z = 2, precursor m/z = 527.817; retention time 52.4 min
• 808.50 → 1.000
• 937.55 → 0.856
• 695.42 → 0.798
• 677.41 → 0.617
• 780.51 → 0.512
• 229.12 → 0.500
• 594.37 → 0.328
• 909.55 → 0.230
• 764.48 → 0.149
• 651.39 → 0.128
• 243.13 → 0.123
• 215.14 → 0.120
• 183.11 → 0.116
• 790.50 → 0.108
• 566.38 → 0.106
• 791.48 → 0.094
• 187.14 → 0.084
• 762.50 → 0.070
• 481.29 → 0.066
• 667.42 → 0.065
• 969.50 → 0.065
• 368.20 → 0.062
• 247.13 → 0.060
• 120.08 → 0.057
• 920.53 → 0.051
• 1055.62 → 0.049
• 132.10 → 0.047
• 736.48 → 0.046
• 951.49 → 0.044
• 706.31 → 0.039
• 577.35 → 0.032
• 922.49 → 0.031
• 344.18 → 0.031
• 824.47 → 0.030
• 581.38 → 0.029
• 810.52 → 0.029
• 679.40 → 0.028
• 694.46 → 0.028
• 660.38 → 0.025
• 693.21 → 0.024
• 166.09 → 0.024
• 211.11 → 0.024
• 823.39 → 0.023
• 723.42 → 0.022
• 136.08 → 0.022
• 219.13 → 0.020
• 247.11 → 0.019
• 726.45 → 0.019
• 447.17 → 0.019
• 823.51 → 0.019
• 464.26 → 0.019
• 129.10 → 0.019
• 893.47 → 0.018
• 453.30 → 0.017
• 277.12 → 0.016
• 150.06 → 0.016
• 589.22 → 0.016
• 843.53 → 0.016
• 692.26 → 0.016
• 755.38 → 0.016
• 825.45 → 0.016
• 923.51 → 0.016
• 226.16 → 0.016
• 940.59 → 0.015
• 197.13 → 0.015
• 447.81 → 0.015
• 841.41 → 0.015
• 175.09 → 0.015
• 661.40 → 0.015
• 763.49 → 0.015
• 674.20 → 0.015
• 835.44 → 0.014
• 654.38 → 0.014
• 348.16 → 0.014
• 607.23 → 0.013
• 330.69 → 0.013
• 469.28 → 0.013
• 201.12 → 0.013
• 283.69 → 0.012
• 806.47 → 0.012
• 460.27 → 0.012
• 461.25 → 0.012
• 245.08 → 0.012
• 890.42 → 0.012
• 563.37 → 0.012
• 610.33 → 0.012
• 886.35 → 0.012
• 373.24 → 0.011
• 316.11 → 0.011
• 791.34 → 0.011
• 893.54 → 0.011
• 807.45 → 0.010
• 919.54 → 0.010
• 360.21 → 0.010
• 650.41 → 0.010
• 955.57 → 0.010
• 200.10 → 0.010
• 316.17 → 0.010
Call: NPRLLTLEV
ID confidence: 99%
Monoisotopic mass: 1053.6182 Da
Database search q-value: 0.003
Source protein: Helicase MOV-10 (MOV10, Q9HCE1)
Protein positions: 373-381
Taxon: Homo sapiens
Measured neutral mass: 1053.619 Da
Order taken from the database: none
Labelled peaks: 808.50: b(7) | 937.55: b(8) | 695.42: b(6) | 677.41: b(6)-H2O | 780.51: a(7) | 229.12: y(2)-H2O | 594.37: b(5) | 909.55: a(8) | 243.13: int(LE) | 215.14: int(LT) | 790.50: b(7)-H2O | 566.38: a(5) | 791.48: b(7)-NH3 | 187.14: int(LT-CO) | 481.29: b(4) | 667.42: a(6) | 368.20: b(3) | 247.13: y(2) | 920.53: b(8)-NH3 | 577.35: b(5)-NH3 | 344.18: int(TLE) | 581.38: int(PRLLT) | 694.46: int(PRLLTL) | 464.26: b(4)-NH3 | 453.30: a(4) | 843.53: y(7) | 940.59: y(8) | 197.13: int(LT-H2O) | 469.28: b(8)++ | 460.27: b(8)-H2O++ | 461.25: y(4) | 919.54: b(8)-H2O | 360.21: y(3)

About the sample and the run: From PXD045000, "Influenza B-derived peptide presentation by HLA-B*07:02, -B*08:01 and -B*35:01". The sample under study is from Homo sapiens. Sample details: strain: C1R.B*07:02; material: B-lymphoblastoid cells; genotype: transfected with HLA-B*07:02; treatment: uninfected; extract: HLA class I peptides immunopurified with W6/32 antibody; fraction: pool 5. Note that the peptides were measured with no protease digestion. MS instrument: Q Exactive.